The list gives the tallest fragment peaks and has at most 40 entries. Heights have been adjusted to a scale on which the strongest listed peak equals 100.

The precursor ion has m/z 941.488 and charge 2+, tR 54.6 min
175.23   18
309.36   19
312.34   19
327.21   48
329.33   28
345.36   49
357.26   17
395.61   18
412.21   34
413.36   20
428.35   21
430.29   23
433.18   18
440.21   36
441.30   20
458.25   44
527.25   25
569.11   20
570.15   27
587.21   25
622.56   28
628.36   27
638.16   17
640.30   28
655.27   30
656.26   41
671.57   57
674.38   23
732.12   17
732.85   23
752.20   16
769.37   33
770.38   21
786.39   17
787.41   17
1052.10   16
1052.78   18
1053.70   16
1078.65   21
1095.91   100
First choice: ETNLESLPLVDTHSK[Carbamyl]R (fairly confident)
PTMs: carbamylation on K15 | Monoisotopic mass: 1880.9592 Da | Matched intensity: 54% | Backbone bonds with an ion: 9 of 15 | Source protein: Vimentin (Vim, P20152) | Protein's organism: Mus musculus | Neutral mass: 1880.961 Da | Stretches of unproven order: E1-N3, P8-V10, T12-H13, S14-K15
Marked peaks: y1 = 175.23, y3 = 433.18, y5 = 671.57, y6 = 786.39, y9 = 1095.91, b3 = 345.36, b4 = 458.25, b5 = 587.21, b6 = 674.38, b7 = 787.41, y2-NH3 = 329.33, b3-H2O = 327.21, b4-H2O = 440.21, b6-H2O = 656.26, a4 = 430.29, y4 or b5-NH3 = 570.15, b10-H2O or y9-NH3 = 1078.65

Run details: Source species: Mus musculus. Recorded for this sample: material: retina; genotype: RhoP23H/WT heterozygous; health: retinitis pigmentosa model (autosomal dominant). The protease here was trypsin. Spectra were recorded on Orbitrap Fusion Lumos using HCD fragmentation. The fragment scans are low resolution (about ±0.5 m/z).